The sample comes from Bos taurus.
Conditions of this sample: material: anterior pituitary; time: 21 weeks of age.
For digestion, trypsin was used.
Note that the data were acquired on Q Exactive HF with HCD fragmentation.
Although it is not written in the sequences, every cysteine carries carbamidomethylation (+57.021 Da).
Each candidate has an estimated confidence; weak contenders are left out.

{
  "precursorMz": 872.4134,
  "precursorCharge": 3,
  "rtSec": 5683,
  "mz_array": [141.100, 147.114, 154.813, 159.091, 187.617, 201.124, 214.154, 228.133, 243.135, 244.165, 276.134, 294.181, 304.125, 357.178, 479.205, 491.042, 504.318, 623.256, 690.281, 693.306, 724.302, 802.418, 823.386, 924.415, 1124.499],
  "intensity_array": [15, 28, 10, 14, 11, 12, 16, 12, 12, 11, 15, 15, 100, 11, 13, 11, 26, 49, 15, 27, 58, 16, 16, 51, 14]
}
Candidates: {"GAFVNALEPDFQAMSITVTGSGSCR": "very likely, 90%"}
Theoretical neutral mass: 2614.2156 Da
Mass error: +1.1 ppm
Matched intensity: 37%
Bond coverage: 7 of 24
Protein: Dystroglycan 1 (DAG1, O18738)
Position in protein: 690-714
Protein's organism: Bos taurus
Residues the ladder does not order: G1-F3, V4-E8, P9-I16, G20-S21, G22-R25
Fragment matches: 276.134: b3+, 479.205: y4+, 623.256: y6+, 724.302: y7+, 802.418: b8+, 823.386: y8+, 924.415: y9+